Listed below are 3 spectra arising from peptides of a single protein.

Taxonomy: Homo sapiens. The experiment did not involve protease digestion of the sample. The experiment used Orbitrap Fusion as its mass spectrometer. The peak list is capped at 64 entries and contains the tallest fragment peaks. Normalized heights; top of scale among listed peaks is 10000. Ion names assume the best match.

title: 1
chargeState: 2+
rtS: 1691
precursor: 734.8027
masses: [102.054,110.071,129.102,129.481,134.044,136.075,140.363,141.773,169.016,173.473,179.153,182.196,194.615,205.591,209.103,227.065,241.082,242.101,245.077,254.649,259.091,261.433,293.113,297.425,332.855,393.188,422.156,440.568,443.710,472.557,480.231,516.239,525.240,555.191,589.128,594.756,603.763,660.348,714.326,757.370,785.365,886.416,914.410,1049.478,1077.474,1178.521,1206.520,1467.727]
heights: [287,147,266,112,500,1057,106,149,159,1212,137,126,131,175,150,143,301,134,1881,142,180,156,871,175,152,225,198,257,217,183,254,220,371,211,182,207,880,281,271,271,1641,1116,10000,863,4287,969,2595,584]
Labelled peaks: immonium E = 102.054, immonium H = 110.071, y1 = 134.044, immonium Y = 136.075, b2 = 209.103, int EE-18 = 241.082, y2-18 = 245.077, int EE = 259.091, int EY = 293.113, b7^2 = 393.188, int EYE = 422.156, b4 = 480.231, y4 = 555.191, b10-18^2 = 594.756, b10^2 = 603.763, b6 = 714.326, a7 = 757.370, b7 = 785.365, a8 = 886.416, b8 = 914.410, a9 = 1049.478, b9 = 1077.474, a10 = 1178.521, b10 = 1206.520
Proposed peptide: AHRDFSAEYEED (near certain)

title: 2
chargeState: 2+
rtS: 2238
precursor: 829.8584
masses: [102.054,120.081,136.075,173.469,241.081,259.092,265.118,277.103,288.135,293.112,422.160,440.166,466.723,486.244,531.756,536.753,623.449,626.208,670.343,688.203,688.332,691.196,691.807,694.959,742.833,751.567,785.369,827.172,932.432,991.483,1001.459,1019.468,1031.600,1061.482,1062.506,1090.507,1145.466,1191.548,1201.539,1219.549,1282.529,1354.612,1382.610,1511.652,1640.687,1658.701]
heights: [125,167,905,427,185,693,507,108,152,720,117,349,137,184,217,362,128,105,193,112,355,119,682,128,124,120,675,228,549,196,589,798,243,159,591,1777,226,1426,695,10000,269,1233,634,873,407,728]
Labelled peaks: immonium E = 102.054, immonium F = 120.081, immonium Y = 136.075, y2-18 = 259.092, int EY-28 = 265.118, y2 = 277.103, b3-18 = 288.135, int EY = 293.112, y3-18 = 422.160, y3 = 440.166, b8^2 = 466.723, b10-18^2 = 536.753, b6 = 670.343, b12^2 = 691.807, b7 = 785.369, b8 = 932.432, b9-18 = 1001.459, b9 = 1019.468, a10 = 1062.506, b10 = 1090.507, y9 = 1145.466, a11 = 1191.548, b11-18 = 1201.539, b11 = 1219.549, y10 = 1282.529, a12 = 1354.612, b12 = 1382.610, b13 = 1511.652, parent = 1658.701
Proposed peptide: GTFAHRDFSAEYEE (near certain)

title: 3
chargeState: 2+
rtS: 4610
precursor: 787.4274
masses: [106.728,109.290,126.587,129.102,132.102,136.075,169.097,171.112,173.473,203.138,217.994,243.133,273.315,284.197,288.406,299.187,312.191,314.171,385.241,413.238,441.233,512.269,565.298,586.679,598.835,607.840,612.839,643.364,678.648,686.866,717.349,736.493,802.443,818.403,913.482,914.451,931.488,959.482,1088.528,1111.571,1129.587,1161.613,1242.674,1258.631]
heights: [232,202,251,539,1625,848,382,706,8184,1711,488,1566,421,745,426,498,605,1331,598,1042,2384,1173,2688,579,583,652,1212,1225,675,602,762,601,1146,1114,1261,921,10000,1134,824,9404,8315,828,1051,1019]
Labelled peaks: y1 = 132.102, b2 = 171.112, y2 = 203.138, int LE = 243.133, b3 = 284.197, int PTL = 312.191, y3-18 = 314.171, a4 = 385.241, b4 = 413.238, int EPTL = 441.233, int PTLEA = 512.269, b11^2 = 565.298, b12-18^2 = 612.839, y6 = 643.364, b8 = 802.443, b9-18 = 913.482, b9-17 = 914.451, b9 = 931.488, b11-18 = 1111.571, b11 = 1129.587, y11 = 1161.613, b12 = 1242.674
Proposed peptide: IGLEGKGFEPTLEAL (near certain)

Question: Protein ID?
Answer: Apolipoprotein B-100 (APOB, P04114).